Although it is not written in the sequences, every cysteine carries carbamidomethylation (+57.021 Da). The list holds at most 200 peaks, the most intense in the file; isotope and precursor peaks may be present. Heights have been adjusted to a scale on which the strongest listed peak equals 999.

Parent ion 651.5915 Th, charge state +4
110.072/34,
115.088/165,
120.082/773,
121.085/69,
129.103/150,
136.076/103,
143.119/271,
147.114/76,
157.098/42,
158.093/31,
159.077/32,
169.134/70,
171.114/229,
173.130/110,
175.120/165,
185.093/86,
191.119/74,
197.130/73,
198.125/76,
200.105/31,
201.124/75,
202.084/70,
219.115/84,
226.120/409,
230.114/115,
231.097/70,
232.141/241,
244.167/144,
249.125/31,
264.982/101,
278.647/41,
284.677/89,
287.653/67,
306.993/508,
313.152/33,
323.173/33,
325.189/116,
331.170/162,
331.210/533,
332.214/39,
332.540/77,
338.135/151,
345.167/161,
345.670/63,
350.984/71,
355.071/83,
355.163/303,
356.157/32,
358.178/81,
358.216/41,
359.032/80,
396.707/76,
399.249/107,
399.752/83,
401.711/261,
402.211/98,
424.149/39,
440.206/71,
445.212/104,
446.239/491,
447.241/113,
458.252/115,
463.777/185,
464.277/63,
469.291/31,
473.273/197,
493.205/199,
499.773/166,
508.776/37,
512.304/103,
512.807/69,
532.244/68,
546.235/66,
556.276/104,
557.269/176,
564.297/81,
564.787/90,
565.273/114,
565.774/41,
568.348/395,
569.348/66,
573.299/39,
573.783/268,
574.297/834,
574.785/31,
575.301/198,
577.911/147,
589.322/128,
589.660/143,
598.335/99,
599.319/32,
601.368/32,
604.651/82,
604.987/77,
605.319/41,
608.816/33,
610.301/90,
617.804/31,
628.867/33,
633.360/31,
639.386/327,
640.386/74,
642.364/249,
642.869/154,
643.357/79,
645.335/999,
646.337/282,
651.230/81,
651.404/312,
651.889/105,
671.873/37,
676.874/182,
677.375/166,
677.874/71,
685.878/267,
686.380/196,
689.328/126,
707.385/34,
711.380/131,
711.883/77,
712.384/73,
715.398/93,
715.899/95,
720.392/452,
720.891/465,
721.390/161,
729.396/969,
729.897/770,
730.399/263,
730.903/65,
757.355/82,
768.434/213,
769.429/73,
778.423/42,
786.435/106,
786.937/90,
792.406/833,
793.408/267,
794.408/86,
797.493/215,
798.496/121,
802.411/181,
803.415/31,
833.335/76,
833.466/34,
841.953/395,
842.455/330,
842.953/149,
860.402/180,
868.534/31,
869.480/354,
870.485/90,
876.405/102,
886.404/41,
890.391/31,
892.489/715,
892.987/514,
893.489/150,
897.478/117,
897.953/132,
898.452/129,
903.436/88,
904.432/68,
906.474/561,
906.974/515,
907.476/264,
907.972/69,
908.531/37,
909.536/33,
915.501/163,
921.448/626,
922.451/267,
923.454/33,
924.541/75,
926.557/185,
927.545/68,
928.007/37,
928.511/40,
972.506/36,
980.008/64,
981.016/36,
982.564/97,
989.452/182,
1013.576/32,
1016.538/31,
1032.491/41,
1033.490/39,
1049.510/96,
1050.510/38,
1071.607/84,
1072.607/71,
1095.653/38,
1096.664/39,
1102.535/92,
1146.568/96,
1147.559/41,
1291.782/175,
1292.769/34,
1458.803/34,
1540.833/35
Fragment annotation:
| m/z | ion |
|---|---|
| 175.12 | y1 |
| 232.14 | y2 |
| 331.21 | y3 |
| 446.24 | y4 |
| 574.30 | y5 |
| 287.65 | y5²⁺ |
| 645.34 | y6 |
| 323.17 | y6²⁺ |
| 792.41 | y7 |
| 396.71 | y7²⁺ |
| 921.45 | y8 |
| 1049.51 | y9 |
| 1146.57 | y10 |
| 573.78 | y10²⁺ |
| 469.29 | b4 |
| 598.34 | b5 |
| 926.56 | b8 |
| 463.78 | b8²⁺ |
| 512.30 | b9²⁺ |
| 642.36 | b11²⁺ |
| 685.88 | b12²⁺ |
| 729.40 | b13²⁺ |
| 841.95 | b15²⁺ |
| 906.47 | b16²⁺ |
| 604.65 | b16³⁺ |
| 980.01 | b17²⁺ |
| 158.09 | y1-NH3 |
| 557.27 | y5-NH3 |
| 278.65 | y5-H2O²⁺ |
| 903.44 | y8-H2O |
| 1032.49 | y9-NH3 |
| 565.27 | y10-NH3²⁺ |
| 908.53 | b8-H2O |
| 633.36 | b11-H2O²⁺ |
| 676.87 | b12-H2O²⁺ |
| 720.39 | b13-H2O²⁺ |
| 897.95 | b16-NH3²⁺ |
| 129.10 | internal VG-CO |
| 157.10 | internal VG |
| 173.13 | internal LS-CO |
| 185.09 | internal SP |
| 191.12 | internal FA-CO |
| 198.13 | internal PQ-CO |
| 200.11 | internal AQ |
| 201.12 | internal LS |
| 219.12 | internal FA |
| 226.12 | internal PQ |
| 313.15 | internal SPQ |
| 338.14 | internal YSS |
| 355.16 | internal PQE |
| 358.18 | internal PPY |
| 445.21 | internal SPPY |
| 532.24 | internal PPYSS |
| 120.08 | Imm-F |
| 136.08 | Imm-Y |
| 121.09 | Imm-F 13C |
| 332.21 | y3 13C |
| 447.24 | y4 13C |
| 464.28 | b8²⁺ 13C |
| 512.81 | b9²⁺ 13C |
| 565.77 | y10-NH3²⁺ 13C |
| 575.30 | y5 13C |
| 604.99 | b16³⁺ 13C |
| 605.32 | b16³⁺ 13C2 |
| 642.87 | b11²⁺ 13C |
| 646.34 | y6 13C |
| 677.38 | b12-H2O²⁺ 13C |
| 677.87 | b12-H2O²⁺ 13C2 |
| 686.38 | b12²⁺ 13C |
| 720.89 | b13-H2O²⁺ 13C |
| 721.39 | b13-H2O²⁺ 13C2 |
| 729.90 | b13²⁺ 13C |
| 730.40 | b13²⁺ 13C2 |
| 730.90 | b13²⁺ 13C3 |
| 793.41 | y7 13C |
| 794.41 | y7 13C2 |
| 842.46 | b15²⁺ 13C |
| 842.95 | b15²⁺ 13C2 |
| 898.45 | b16-NH3²⁺ 13C |
| 904.43 | y8-H2O 13C |
| 906.97 | b16²⁺ 13C |
| 907.48 | b16²⁺ 13C2 |
| 907.97 | b16²⁺ 13C3 |
| 909.54 | b8-H2O 13C |
| 922.45 | y8 13C |
| 923.45 | y8 13C2 |
| 1033.49 | y9-NH3 13C |
| 1050.51 | y9 13C |
Rank 1: ARLQEKLSPPYSSPQEFAQDVGR
Reliability: 0.99
Modified residues: none; Monoisotopic mass: 2602.3140 Da; Precursor mass error: +8.8 ppm; Intensity explained: 59%; Cleavages seen: 16 of 22; Taxon: Homo sapiens; Neutral mass: 2602.337 Da

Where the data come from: The material is from Homo sapiens. Proteins were subjected to digestion with trypsin. The spectra were recorded with HCD fragmentation.